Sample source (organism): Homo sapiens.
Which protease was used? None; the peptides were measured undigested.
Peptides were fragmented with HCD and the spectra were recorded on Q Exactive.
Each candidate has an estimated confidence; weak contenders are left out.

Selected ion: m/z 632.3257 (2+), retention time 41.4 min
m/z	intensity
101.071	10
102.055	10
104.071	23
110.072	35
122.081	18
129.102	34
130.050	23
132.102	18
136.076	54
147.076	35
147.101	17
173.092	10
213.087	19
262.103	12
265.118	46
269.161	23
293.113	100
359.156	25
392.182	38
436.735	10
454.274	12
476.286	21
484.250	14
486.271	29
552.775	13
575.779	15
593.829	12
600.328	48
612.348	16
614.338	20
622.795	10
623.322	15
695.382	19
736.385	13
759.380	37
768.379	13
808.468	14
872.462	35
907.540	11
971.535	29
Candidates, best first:
  YEVIM(+15.99)KSQHL (0.99)
Mods: oxidation on M5 | Elemental formula: C56H90N14O17S | Calculated monoisotopic mass: 1262.6329 Da | Precursor mass error: +3.1 ppm | Explained intensity: 65% | Backbone bonds with an ion: 7 of 9 | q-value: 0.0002
Marked peaks:
ion	m/z
Imm-Q	101.071
Imm-E	102.055
Imm-H	110.072
y1	132.102
Imm-Y	136.076
a2	265.118
y2	269.161
b2	293.113
b3	392.182
y7++	436.735
y8-CH4SO++	454.274
y4	484.250
y8++	486.271
p-CH4SO++	600.328
y5	612.348
p-H2O++	623.322
y6-CH4SO	695.382
y6	759.380
y7-CH4SO	808.468
y7	872.462
y8-CH4SO	907.540
y8	971.535